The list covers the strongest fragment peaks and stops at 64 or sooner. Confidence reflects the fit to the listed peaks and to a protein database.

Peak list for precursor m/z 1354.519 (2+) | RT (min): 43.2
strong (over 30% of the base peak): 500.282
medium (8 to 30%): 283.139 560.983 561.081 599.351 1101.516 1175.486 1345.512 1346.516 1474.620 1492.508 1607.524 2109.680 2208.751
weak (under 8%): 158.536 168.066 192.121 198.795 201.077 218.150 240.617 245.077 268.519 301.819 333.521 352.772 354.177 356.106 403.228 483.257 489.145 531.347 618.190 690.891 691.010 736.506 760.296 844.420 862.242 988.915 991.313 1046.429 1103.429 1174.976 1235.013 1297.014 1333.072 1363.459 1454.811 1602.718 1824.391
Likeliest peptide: DEDEEDEEDKEEDEEEDVPGQAK
Match probability: 0.99
Calculated mass: 2707.0264 Da
Explained intensity: 71%
Bonds covered: 16 of 22
Protein: Calreticulin (CALR, P27797)
Location: 392-414
Species: Homo sapiens
Observed mass: 2707.023 Da
Labelled peaks:
218.150,y2+
403.228,y4+
500.282,y5+
599.351,y6+
1101.516,y10+
1474.620,y13+
1602.718,y14+
1174.976,y20++
1297.014,y22++
245.077,b2+
489.145,b4+
618.190,b5+
862.242,b7+
991.313,b8+
1363.459,b11+
1492.508,b12+
1607.524,b13+
2109.680,b17+
2208.751,b18+
483.257,y5-NH3+
1345.512,prec-H2O++
283.139,int(PGQ)
354.177,int(PGQA)
1175.486,y20++ isotope

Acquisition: Organism(s): Homo sapiens. Conditions of this sample: strain: NB4; material: cells; medium: RPMI-1640; method: label-free nanoLC-MS/MS, Q Exactive, Top10 HCD. The proteins had been digested by trypsin. Peptide fragmentation: HCD.